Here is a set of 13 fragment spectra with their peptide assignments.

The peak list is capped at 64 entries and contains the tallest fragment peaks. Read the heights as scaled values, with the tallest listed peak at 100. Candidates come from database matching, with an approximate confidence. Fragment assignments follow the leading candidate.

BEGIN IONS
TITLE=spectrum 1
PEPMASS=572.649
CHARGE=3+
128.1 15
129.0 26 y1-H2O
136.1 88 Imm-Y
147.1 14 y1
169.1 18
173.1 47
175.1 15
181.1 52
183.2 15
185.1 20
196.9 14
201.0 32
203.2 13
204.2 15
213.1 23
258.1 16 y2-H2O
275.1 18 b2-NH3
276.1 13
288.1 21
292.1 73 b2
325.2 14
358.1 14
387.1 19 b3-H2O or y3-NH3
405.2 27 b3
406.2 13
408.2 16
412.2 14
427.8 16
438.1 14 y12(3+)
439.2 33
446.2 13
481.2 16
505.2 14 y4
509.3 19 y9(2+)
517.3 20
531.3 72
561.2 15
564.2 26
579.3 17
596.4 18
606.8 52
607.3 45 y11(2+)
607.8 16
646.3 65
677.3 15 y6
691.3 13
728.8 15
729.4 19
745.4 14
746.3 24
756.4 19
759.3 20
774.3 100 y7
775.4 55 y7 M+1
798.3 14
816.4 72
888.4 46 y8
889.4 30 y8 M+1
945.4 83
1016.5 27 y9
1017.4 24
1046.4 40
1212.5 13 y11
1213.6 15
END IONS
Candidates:
#1 YQLVPVKNPTATQEK - near certain, 99%
Modifications: none | Cleavages seen: 9 of 14 | Protein's organism: Trichodesmium erythraeum | Measured neutral mass: 1714.925 Da | Stretches of unproven order: Y1-Q2, P5-V6, T10-A11, T12-E14

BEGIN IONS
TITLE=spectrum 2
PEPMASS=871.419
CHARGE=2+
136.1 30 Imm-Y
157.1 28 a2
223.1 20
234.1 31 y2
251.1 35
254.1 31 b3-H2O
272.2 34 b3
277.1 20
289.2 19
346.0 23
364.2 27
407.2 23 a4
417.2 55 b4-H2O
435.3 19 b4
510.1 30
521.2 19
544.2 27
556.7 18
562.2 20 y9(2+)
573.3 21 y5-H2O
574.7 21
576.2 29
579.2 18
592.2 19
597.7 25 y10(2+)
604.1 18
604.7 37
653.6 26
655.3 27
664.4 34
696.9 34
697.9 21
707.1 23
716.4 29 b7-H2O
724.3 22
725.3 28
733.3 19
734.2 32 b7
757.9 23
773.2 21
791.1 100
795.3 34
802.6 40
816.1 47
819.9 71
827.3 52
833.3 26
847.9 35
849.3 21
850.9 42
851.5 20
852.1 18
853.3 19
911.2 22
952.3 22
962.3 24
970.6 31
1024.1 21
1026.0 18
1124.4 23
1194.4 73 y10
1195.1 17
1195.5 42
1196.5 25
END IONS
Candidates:
#1 ALSYLADEC[Carbamidomethyl]KEDISK - near certain, 99%
Modifications: carbamidomethylation on C9 | Cleavages seen: 6 of 14 | Protein's organism: Trichodesmium erythraeum | Measured neutral mass: 1740.823 Da | Stretches of unproven order: A1-S3, E8-I13, S14-K15

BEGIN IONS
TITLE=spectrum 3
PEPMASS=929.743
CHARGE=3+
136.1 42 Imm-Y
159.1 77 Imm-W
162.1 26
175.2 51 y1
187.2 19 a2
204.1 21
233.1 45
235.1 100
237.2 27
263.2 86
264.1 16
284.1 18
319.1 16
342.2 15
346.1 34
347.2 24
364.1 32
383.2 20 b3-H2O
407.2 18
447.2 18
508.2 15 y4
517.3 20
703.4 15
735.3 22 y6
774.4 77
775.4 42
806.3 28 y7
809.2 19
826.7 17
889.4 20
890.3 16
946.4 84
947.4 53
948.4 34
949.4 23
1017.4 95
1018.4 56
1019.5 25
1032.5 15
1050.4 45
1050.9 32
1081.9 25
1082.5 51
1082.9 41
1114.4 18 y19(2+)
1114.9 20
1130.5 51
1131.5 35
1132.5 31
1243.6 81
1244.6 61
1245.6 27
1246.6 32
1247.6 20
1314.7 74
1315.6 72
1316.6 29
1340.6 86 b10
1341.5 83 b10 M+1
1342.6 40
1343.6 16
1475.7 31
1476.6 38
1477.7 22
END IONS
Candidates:
#1 ITWC[Carbamidomethyl]PWYM[Oxidation]EGHNTM[Oxidation]AAAVQFADR - very likely, 90%
Modifications: carbamidomethylation on C4, oxidation on M8 and oxidation on M14 | Cleavages seen: 6 of 22 | Protein's organism: Trichodesmium erythraeum | Measured neutral mass: 2786.207 Da | Stretches of unproven order: I1-C4, P5-G10, H11-A16, V18-Q19, F20-D22

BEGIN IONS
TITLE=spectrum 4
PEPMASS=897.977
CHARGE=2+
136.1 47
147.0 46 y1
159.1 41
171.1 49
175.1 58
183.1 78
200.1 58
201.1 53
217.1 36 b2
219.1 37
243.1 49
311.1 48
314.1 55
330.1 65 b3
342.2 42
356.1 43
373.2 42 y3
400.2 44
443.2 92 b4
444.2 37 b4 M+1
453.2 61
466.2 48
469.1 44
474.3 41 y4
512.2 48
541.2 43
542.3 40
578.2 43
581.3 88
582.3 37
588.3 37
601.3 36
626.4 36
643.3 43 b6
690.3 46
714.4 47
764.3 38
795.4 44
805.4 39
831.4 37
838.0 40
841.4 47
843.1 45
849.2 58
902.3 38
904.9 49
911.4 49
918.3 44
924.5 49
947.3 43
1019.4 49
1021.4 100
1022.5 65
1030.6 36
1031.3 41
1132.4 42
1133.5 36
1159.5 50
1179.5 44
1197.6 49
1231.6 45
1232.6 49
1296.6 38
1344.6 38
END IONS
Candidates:
#1 TDILEANQFSTTTLLK - very likely, 90%
Modifications: none | Cleavages seen: 7 of 15 | Protein's organism: Trichodesmium erythraeum | Measured neutral mass: 1793.939 Da | Stretches of unproven order: T1-D2, E5-A6, N7-T12

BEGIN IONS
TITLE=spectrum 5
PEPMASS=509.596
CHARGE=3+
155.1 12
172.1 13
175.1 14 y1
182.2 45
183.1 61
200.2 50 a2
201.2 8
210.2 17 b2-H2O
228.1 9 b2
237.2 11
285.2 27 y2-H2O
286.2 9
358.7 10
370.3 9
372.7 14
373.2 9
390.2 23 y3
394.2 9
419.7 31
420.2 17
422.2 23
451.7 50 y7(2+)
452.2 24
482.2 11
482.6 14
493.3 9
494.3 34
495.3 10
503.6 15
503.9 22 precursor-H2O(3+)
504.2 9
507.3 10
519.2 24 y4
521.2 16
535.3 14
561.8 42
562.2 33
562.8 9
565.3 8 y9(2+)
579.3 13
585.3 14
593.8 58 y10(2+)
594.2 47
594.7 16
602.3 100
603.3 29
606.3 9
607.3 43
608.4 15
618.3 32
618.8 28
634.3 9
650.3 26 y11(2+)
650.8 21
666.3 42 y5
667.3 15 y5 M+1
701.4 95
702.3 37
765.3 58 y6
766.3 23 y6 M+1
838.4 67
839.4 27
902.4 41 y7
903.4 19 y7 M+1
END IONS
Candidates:
#1 QVLGNIHVM[Oxidation]ESQR - near certain, 99%
Modifications: oxidation on M9 | Cleavages seen: 9 of 12 | Protein's organism: Trichodesmium erythraeum | Measured neutral mass: 1525.766 Da | Stretches of unproven order: Q1-V2, N5-I6, S11-Q12

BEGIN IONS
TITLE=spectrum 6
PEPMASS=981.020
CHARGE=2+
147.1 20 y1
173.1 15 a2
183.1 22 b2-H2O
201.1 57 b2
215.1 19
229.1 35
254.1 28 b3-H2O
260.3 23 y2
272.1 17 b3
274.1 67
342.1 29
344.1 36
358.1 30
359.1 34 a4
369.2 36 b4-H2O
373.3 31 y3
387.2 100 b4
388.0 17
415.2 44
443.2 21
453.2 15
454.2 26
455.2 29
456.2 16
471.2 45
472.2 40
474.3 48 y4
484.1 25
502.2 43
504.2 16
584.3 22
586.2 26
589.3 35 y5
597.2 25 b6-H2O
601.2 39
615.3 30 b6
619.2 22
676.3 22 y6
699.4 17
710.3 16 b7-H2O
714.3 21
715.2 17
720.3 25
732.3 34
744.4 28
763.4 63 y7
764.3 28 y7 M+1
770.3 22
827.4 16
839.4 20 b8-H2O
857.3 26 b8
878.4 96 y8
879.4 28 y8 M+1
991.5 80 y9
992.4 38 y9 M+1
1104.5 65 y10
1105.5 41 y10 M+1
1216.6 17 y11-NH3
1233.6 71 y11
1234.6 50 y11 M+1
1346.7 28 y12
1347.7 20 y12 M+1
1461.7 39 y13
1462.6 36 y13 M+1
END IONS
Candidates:
#1 LSADIDLELLDSSDTLIK - near certain, 99%
Modifications: none | Cleavages seen: 16 of 17 | Protein's organism: Trichodesmium erythraeum | Measured neutral mass: 1960.025 Da | Stretches of unproven order: L1-S2

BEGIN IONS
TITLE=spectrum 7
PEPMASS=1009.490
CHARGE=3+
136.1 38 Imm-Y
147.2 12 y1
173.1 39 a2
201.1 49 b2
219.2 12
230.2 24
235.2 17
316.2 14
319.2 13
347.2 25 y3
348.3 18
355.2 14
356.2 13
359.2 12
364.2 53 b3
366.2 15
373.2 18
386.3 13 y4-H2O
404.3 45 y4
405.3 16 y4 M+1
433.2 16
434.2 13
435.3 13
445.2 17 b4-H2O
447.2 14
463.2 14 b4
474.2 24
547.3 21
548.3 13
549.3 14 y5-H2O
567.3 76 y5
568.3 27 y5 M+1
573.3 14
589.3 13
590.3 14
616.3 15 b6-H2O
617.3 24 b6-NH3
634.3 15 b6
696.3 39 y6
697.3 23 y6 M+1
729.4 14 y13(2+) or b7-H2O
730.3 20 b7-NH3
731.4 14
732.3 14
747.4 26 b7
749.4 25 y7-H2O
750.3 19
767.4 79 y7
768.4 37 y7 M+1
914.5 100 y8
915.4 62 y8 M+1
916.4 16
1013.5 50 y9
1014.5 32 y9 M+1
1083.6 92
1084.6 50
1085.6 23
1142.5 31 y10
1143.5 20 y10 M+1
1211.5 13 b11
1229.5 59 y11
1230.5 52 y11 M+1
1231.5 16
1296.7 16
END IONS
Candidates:
#1 SIYVGNLSYDVTQEDLSEVFAEYGTVK - near certain, 99%
Modifications: none | Cleavages seen: 16 of 26 | Protein's organism: Trichodesmium erythraeum | Measured neutral mass: 3025.448 Da | Stretches of unproven order: S1-I2, G5-N6, S8-V11, T12-L16, T25-V26

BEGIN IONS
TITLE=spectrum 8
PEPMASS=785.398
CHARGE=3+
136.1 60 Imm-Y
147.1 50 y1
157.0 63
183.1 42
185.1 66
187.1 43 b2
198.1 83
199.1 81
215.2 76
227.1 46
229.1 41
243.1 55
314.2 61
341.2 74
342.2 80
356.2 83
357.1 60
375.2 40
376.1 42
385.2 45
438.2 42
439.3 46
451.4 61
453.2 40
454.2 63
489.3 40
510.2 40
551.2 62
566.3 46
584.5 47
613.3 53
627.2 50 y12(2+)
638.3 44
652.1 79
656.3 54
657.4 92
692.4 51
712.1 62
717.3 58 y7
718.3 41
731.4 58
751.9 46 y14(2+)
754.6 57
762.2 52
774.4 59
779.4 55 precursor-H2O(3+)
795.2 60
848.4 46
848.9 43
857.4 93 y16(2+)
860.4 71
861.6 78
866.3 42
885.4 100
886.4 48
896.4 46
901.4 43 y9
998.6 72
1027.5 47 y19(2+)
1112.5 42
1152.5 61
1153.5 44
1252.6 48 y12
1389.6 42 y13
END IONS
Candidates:
#1 VSDPENPLIHTYSAIHSFGAAK - very likely, 90%
Modifications: none | Cleavages seen: 9 of 21 | Protein's organism: Trichodesmium erythraeum | Measured neutral mass: 2353.172 Da | Stretches of unproven order: V1-S2, P4-N6, P7-L8, T11-S13, A14-I15, H16-A21

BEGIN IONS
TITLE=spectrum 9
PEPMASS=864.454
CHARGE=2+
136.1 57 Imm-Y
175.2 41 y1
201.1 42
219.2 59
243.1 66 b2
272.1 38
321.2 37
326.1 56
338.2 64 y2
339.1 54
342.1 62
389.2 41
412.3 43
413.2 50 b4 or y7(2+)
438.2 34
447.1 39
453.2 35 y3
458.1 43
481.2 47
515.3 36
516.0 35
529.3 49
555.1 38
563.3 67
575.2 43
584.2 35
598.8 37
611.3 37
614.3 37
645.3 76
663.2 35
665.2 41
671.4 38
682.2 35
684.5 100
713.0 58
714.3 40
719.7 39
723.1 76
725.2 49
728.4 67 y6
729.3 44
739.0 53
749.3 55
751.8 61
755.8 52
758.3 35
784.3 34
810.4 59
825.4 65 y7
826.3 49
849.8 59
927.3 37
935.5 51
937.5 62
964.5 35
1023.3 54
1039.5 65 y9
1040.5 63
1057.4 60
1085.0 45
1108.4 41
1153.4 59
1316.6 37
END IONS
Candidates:
#1 LEAVYLLTPAFGDYR - very likely, 90%
Modifications: none | Cleavages seen: 7 of 14 | Protein's organism: Trichodesmium erythraeum | Measured neutral mass: 1726.893 Da | Stretches of unproven order: L1-E2, A3-L6, L7-T8, A10-G12

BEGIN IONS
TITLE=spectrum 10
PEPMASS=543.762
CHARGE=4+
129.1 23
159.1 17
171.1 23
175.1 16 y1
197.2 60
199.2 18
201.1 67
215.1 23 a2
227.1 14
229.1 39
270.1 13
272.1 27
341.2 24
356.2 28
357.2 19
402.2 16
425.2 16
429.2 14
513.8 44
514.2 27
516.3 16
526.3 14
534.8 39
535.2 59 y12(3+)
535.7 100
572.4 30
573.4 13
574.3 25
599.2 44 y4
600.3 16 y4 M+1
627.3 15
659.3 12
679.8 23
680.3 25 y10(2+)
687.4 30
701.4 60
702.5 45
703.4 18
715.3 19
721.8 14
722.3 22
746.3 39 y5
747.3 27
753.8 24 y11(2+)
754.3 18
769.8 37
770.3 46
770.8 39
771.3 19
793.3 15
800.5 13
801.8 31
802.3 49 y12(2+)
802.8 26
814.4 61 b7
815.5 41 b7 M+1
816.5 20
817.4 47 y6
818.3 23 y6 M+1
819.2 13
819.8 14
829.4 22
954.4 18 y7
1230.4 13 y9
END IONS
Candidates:
#1 ELDIVPM[Oxidation]KFEHAFYC[Carbamidomethyl]TR - near certain, 99%
Modifications: oxidation on M7 and carbamidomethylation on C15 | Cleavages seen: 9 of 16 | Protein's organism: Trichodesmium erythraeum | Measured neutral mass: 2171.019 Da | Stretches of unproven order: E1-V5, F9-E10, Y14-T16

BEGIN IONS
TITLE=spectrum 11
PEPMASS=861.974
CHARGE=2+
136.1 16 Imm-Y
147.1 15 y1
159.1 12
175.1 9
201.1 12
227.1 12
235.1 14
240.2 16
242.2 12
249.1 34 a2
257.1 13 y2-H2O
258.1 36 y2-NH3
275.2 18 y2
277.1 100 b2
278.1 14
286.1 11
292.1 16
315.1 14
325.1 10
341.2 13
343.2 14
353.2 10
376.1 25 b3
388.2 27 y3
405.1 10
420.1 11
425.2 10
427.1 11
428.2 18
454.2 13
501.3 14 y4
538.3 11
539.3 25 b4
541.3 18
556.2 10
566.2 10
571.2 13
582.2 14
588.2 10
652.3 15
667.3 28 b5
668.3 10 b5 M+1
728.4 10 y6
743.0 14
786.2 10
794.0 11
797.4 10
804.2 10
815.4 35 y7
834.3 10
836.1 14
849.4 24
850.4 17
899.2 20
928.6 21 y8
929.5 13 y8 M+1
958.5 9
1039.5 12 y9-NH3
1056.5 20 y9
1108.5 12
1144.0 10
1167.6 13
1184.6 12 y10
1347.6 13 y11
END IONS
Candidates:
#1 FEVYQQLSNLLIQK - near certain, 99%
Modifications: none | Cleavages seen: 11 of 13 | Protein's organism: Trichodesmium erythraeum | Measured neutral mass: 1721.933 Da | Stretches of unproven order: F1-E2, N9-L10

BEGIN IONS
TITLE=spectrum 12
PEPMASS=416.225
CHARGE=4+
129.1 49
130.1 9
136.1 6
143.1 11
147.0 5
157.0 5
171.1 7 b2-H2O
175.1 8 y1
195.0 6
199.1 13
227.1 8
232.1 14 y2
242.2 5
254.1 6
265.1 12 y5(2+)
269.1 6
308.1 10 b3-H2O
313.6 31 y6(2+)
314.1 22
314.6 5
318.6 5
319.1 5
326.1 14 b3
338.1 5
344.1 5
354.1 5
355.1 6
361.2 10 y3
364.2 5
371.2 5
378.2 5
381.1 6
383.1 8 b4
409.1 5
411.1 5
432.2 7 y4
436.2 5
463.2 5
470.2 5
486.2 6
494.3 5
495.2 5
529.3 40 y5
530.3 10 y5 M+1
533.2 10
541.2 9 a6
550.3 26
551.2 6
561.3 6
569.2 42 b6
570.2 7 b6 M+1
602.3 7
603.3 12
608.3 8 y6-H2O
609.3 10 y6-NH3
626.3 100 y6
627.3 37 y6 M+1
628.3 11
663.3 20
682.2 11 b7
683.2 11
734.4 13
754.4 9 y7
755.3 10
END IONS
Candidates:
#1 GMHGGEIIIKPPAEGR - near certain, 99%
Modifications: none | Cleavages seen: 11 of 15 | Protein's organism: Trichodesmium erythraeum | Measured neutral mass: 1660.871 Da | Stretches of unproven order: G1-H3, G5-E6

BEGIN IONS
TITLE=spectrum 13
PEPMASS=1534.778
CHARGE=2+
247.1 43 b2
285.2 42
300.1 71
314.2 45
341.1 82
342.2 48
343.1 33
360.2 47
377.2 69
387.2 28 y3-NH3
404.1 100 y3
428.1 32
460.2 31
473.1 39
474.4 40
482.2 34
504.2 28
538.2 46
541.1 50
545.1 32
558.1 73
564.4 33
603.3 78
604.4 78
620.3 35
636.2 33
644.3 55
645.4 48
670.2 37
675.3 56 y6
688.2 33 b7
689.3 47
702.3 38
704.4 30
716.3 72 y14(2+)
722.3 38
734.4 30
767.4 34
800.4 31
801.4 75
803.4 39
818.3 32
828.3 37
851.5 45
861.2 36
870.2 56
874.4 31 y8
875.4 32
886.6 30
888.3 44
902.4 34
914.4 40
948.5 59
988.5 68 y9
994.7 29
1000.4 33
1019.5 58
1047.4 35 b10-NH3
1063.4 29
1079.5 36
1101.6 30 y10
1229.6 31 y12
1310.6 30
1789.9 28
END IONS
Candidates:
#1 FVGASPENYVIFAQNTTGAINQAASLWAK - very likely, 90%
Modifications: none | Cleavages seen: 9 of 28 | Protein's organism: Trichodesmium erythraeum | Measured neutral mass: 3067.541 Da | Stretches of unproven order: F1-V2, G3-E7, N8-N15, G18-A19, Q22-A23, A24-L26, W27-K29

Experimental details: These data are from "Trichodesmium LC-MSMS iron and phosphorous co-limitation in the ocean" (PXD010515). Species: Trichodesmium erythraeum IMS101. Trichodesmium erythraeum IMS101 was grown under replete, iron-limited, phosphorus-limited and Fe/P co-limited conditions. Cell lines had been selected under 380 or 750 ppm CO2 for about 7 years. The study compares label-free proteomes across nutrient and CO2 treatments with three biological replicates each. The sample: strain: IMS101. Digestion enzyme: trypsin. What were the spectra measured on? Orbitrap Fusion. Fragments were measured at unit resolution, so match them within 0.5 m/z.